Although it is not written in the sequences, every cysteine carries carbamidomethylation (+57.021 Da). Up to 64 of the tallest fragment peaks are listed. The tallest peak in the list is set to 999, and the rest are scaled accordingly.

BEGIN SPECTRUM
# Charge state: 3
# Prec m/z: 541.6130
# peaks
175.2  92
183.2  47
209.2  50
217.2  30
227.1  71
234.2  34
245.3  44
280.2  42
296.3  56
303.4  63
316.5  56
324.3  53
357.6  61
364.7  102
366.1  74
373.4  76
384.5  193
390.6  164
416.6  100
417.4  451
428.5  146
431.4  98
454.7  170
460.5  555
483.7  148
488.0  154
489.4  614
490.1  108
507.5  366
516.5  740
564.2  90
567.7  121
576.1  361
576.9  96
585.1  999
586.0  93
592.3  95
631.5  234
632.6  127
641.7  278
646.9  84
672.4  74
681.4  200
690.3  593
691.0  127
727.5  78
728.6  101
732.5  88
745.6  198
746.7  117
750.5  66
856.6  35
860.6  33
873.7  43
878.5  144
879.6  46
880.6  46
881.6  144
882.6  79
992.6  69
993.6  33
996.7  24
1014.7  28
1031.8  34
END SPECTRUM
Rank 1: (fo)-ESPLHGTQNTINKR
Confidence: 75%
Alternatives: ES(fo)PLHGTQNTINKR - 10%
The doubt is over which residue is modified.
Taxon: Gallus gallus | Neutral mass: 1621.817 Da
Assigned peaks for the leading candidate:
| m/z | ion |
|---|---|
| 175.2 | y(1) |
| 303.4 | y(2) |
| 417.4 | y(3) |
| 631.5 | y(5) |
| 745.6 | y(6) |
| 373.4 | y(6)++ |
| 873.7 | y(7) |
| 1031.8 | y(9) |
| 516.5 | y(9)++ |
| 585.1 | y(10)++ |
| 390.6 | y(10)+++ |
| 641.7 | y(11)++ |
| 690.3 | y(12)++ |
| 460.5 | y(12)+++ |
| 489.4 | y(13)+++ |
| 245.3 | b(2) |
| 592.3 | b(5) |
| 750.5 | b(7) |
| 878.5 | b(8) |
| 992.6 | b(9) |
| 727.5 | y(6)-H2O |
| 856.6 | y(7)-NH3 |
| 507.5 | y(9)-H2O++ |
| 576.1 | y(10)-H2O++ |
| 227.1 | b(2)-H2O |
| 324.3 | b(3)-H2O |
| 732.5 | b(7)-H2O |
| 860.6 | b(8)-H2O |
| 217.2 | a(2) |
| 488.0 | y(8)++ or b(9)-H2O++ |
| 632.6 | y(5) isotope |
| 746.7 | y(6) isotope |
| 879.6 | b(8) isotope |
| 993.6 | b(9) isotope |

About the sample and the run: Taxonomy: Homo sapiens. Sample conditions: strain: MDA-MB-231; material: cells; extract: avidin pulldown of biotinylated proteins. enzyme=trypsin. The instrument was LTQ Orbitrap Velos. The fragment scans are low resolution (about ±0.5 m/z).